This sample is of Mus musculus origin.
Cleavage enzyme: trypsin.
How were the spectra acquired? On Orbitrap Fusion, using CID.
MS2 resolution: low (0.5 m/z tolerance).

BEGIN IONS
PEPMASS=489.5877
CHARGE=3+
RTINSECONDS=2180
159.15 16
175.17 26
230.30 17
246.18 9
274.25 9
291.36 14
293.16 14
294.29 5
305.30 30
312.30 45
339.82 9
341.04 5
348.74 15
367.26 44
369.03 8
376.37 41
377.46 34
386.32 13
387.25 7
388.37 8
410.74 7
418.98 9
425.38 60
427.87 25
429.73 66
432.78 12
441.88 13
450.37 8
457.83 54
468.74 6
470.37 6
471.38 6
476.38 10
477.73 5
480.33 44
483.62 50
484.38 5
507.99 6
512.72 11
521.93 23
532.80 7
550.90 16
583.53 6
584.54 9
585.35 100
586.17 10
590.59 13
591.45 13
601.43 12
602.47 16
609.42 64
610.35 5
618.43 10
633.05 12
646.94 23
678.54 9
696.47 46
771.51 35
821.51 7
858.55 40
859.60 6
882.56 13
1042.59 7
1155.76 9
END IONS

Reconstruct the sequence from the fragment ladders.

The precursor sits at m/z 489.5877 with charge 3+, so the neutral mass is 1465.741 Da.

For the y series, read from the C-terminus and start from water plus a proton (19.018):
y1 175.17: +156.15 = R
y2 312.30: +137.13 = H
y3 425.38: +113.08 = L/I
y4 585.35: +159.97 = C(+57.02)
y5 771.51: +186.16 = W
y6 858.55: +87.04 = S
Going from the last y ion to the whole peptide (MH+): 608.20 = an open gap

Reading from the N-terminal end, the b series starts at a proton (1.007):
b1 367.26: +366.25 = H with the terminal +229.16
b2 480.33: +113.07 = L/I
b3 609.42: +129.09 = E
b4 696.47: +87.05 = S
b5 882.56: +186.09 = W
b6 1042.59: +160.03 = C(+57.02)
b7 1155.76: +113.17 = L/I
(MH+ - H2O) less the final b ion: 292.98 = tentatively H + R, order unknown

Calculated mass 1465.745 Da; matched peptide (tmt)-HLESWC(cam)IHR. Caveat: nothing in these steps tells L from I.

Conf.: 99%
Peak labels: immonium W 159.15, y1+ 175.17, y4++ 293.16, b3++ 305.30, y2+ 312.30, b4-H2O++ 339.82, b4++ 348.74, b1+ 367.26, y5++ 386.32, y3+ 425.38, y6++ 429.73, b5-H2O++ 432.78, b5++ 441.88, b2+ 480.33, p-H2O+++ 483.62, b6-H2O++ 512.72, b6++ 521.93, y8++ 550.90, y4+ 585.35, y4+ isotope 586.17, b3+ 609.42, b3+ isotope 610.35, b8++ 646.94, b4+ 696.47, y5+ 771.51, y6+ 858.55, y6+ isotope 859.60, b5+ 882.56, b6+ 1042.59, b7+ 1155.76